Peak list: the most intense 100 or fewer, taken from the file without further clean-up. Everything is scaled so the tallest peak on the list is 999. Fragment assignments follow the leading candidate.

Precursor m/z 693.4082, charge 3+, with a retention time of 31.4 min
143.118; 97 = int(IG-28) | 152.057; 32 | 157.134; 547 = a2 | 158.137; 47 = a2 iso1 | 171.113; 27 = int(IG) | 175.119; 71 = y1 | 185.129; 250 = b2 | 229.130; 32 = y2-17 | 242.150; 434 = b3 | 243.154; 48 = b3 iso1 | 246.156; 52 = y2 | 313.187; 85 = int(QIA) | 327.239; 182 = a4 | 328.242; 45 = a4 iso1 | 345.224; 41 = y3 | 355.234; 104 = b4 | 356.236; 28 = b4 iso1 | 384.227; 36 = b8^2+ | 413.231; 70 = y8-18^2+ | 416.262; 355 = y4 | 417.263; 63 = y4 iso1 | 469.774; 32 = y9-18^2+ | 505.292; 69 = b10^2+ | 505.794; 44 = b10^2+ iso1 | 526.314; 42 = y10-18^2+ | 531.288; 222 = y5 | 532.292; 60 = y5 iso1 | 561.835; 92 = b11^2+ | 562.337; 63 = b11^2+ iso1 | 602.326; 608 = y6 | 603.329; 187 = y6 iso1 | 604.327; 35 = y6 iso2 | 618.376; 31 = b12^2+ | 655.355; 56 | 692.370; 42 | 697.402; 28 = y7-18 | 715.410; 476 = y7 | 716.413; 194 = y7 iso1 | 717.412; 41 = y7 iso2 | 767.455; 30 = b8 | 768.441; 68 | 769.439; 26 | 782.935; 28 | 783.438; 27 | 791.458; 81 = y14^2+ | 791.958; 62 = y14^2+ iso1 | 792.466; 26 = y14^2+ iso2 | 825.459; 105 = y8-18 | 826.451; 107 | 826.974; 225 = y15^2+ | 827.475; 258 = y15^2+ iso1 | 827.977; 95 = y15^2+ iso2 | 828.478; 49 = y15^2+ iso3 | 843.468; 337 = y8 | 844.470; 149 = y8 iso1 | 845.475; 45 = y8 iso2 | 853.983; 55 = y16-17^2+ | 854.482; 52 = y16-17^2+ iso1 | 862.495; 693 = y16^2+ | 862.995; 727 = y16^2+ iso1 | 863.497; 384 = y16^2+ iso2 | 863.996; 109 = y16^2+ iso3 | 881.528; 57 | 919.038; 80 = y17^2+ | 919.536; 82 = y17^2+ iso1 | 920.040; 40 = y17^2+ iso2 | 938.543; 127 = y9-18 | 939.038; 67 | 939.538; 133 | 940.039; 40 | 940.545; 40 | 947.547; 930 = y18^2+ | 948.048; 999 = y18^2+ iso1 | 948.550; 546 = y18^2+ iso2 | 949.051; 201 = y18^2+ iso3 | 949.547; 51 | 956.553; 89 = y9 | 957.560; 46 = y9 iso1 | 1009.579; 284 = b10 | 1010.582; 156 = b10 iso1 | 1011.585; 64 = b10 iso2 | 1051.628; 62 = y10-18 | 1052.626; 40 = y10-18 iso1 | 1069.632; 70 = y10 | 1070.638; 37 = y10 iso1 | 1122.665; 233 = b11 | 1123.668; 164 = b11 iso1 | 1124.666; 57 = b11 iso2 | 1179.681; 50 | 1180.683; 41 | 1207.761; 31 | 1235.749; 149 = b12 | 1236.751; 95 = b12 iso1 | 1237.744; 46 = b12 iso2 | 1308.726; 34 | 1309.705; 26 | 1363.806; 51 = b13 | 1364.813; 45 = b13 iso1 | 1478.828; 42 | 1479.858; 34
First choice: AIGIAANRLELLQIADAVAR
Posterior probability: 99%
Modified residues: none
Precursor mass error: +1.0 ppm
Bonds covered: 16 of 19
From protein: Transcription termination/antitermination protein NusA (nusA, A0A0H3C3M7)
Protein's organism: Caulobacter vibrioides
Order not fixed by the main ion series: A1-I2, N7-R8, L9-E10

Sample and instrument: Sample origin: Caulobacter vibrioides NA1000. The sample: strain: NA1000; material: cells; genotype: wild type; time: exponential phase; medium: PYE; extract: SCX fraction, IMAC phosphopeptide enrichment. Enzyme used for proteolysis: trypsin. Mass spectrometer: Q Exactive. Fragmentation method: HCD.